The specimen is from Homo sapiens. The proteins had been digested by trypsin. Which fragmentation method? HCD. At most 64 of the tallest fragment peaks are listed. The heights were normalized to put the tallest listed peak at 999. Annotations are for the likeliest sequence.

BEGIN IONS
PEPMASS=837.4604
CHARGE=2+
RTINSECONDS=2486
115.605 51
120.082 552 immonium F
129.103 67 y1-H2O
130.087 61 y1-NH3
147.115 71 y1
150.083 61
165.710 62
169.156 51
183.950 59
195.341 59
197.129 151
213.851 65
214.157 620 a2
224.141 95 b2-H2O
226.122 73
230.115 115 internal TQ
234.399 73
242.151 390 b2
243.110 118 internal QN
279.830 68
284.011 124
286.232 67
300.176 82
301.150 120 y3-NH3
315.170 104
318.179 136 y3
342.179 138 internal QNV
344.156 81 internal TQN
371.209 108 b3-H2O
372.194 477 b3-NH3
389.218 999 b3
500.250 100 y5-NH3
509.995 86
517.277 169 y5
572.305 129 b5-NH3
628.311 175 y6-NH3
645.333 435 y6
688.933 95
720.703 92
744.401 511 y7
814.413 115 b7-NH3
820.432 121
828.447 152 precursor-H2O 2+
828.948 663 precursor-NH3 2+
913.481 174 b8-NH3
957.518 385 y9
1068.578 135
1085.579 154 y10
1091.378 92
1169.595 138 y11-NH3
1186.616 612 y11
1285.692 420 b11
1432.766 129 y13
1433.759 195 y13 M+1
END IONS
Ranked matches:
1) QLFVTQNVVQQANGK: 0.99
Modified residues: none
Calculated monoisotopic mass: 1672.8897 Da
Mass error: +9.9 ppm
Explained intensity: 83%
Bond coverage: 11 of 14
Species: Homo sapiens
Residues whose order the peaks leave open: Q1-L2, N7-V8, N13-G14